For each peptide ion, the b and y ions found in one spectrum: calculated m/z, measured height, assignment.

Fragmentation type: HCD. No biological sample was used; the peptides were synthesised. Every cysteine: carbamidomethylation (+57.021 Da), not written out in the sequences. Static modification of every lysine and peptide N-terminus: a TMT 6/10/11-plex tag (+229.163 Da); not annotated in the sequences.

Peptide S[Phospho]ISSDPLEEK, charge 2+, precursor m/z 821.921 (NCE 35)
376.276 <300> "y(1)+"
397.169 <150> "b(1)+"
422.753 <20> "y(5)++"
505.318 <210> "y(2)+"
597.285 <10> "b(3)+"
634.361 <140> "y(3)+"
747.445 <40> "y(4)+"
799.344 <140> "b(5)+"
844.498 <999> "y(5)+"
959.525 <50> "y(6)+"
1046.557 <50> "y(7)+"
1133.589 <80> "y(8)+"
1246.673 <30> "y(9)+"

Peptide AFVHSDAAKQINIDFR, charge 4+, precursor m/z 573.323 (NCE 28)
175.119 <40> "y(1)+"
322.187 <979> "y(2)+"
342.705 <380> "b(4)++"
386.221 <160> "b(5)++"
437.214 <20> "y(3)+"
443.735 <220> "b(6)++"
448.276 <60> "b(2)+"
462.603 <150> "b(9)+++"
479.253 <120> "b(7)++"
505.289 <300> "b(10)+++"
514.772 <70> "b(8)++"
542.984 <220> "b(11)+++"
547.344 <450> "b(3)+"
550.298 <20> "y(4)+"
580.998 <150> "b(12)+++"
581.983 <120> "y(13)+++"
618.693 <70> "b(13)+++"
631.875 <70> "y(8)++"
657.035 <999> "b(14)+++"
664.341 <90> "y(5)+"
667.393 <120> "y(9)++"
684.403 <30> "b(4)+"
693.401 <40> "b(9)++"
702.912 <170> "y(10)++"
706.058 <20> "b(15)+++"
757.430 <30> "b(10)++"
760.425 <180> "y(11)++"
777.425 <40> "y(6)+"
803.941 <470> "y(12)++"
813.972 <20> "b(11)++"
872.471 <30> "y(13)++"
905.484 <30> "y(7)+"

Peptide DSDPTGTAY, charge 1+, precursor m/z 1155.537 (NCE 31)
345.197 <80> "b(1)+"
432.229 <50> "b(2)+"
547.256 <999> "b(3)+"
609.288 <50> "y(6)+"
644.309 <30> "b(4)+"
745.357 <70> "b(5)+"
802.378 <70> "b(6)+"
903.426 <100> "b(7)+"
974.463 <70> "b(8)+"

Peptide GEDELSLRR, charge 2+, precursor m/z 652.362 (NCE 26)
175.119 <999> "y(1)+"
416.234 <100> "b(2)+"
531.261 <470> "b(3)+"
531.336 <20> "y(4)+"
565.306 <170> "b(8)++"
660.304 <90> "b(4)+"
773.463 <370> "y(6)+"
860.420 <30> "b(6)+"
888.490 <90> "y(7)+"
973.504 <40> "b(7)+"
1129.605 <899> "b(8)+"

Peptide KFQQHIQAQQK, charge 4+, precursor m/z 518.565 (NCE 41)
294.218 <50> "b(1)++"
367.752 <60> "b(2)++"
376.276 <360> "y(1)+"
376.562 <100> "b(5)+++"
414.257 <30> "b(6)+++"
431.781 <360> "b(3)++"
456.943 <60> "b(7)+++"
495.810 <999> "b(4)++"
504.334 <290> "y(2)+"
541.319 <60> "y(7)++"
564.340 <789> "b(5)++"
587.428 <40> "b(1)+"
620.882 <100> "b(6)++"
632.393 <120> "y(3)+"
684.911 <70> "b(7)++"
703.430 <200> "y(4)+"
720.430 <20> "b(8)++"
734.497 <10> "b(2)+"
784.459 <10> "b(9)++"
831.489 <80> "y(5)+"
862.555 <50> "b(3)+"
944.573 <20> "y(6)+"
990.614 <110> "b(4)+"

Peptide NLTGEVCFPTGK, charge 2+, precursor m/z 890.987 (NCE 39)
344.213 <669> "b(1)+"
376.276 <320> "y(1)+"
433.297 <260> "y(2)+"
457.297 <330> "b(2)+"
534.345 <70> "y(3)+"
558.345 <250> "b(3)+"
615.366 <110> "b(4)+"
631.398 <999> "y(4)+"
744.409 <569> "b(5)+"
778.466 <260> "y(5)+"
843.477 <260> "b(6)+"
938.497 <250> "y(6)+"
1003.508 <350> "b(7)+"
1037.565 <140> "y(7)+"
1150.576 <160> "b(8)+"
1166.608 <40> "y(8)+"
1223.629 <130> "y(9)+"
1324.677 <120> "y(10)+"
1437.761 <50> "y(11)+"

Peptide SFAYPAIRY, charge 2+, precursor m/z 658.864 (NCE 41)
182.081 <21> "y(1)+"
317.202 <330> "b(1)+"
338.182 <93> "y(2)+"
451.266 <31> "y(3)+"
464.271 <371> "b(2)+"
522.303 <21> "y(4)+"
535.308 <999> "b(3)+"
568.327 <62> "b(8)++"
619.356 <258> "y(5)+"
698.371 <947> "b(4)+"
782.420 <82> "y(6)+"
795.424 <72> "b(5)+"
853.457 <93> "y(7)+"
866.461 <299> "b(6)+"
979.545 <51> "b(7)+"
1000.525 <124> "y(8)+"

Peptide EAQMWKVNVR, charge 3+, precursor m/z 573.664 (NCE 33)
175.119 <799> "y(1)+"
359.213 <200> "b(1)+"
558.308 <400> "b(3)+"
616.847 <999> "b(6)++"
666.381 <400> "b(7)++"
680.890 <400> "y(9)++"
723.402 <599> "b(8)++"
772.937 <400> "b(9)++"

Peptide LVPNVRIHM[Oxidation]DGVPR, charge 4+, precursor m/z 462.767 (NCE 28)
175.119 <83> "y(1)+"
272.172 <583> "y(2)+"
343.254 <375> "b(1)+"
345.666 <250> "y(6)++"
371.240 <83> "y(3)+"
386.915 <291> "b(8)+++"
414.195 <42> "y(7)++"
428.262 <666> "y(4)+"
435.927 <208> "b(9)+++"
442.323 <541> "b(2)+"
454.798 <333> "b(6)++"
469.582 <166> "y(12)+++"
474.269 <333> "b(10)+++"
493.276 <166> "b(11)+++"
511.340 <250> "b(7)++"
543.289 <416> "y(5)+"
548.788 <42> "y(9)++"
579.869 <999> "b(8)++"
598.322 <42> "y(10)++"
653.418 <42> "b(4)+"
655.343 <42> "y(11)++"
703.870 <83> "y(12)++"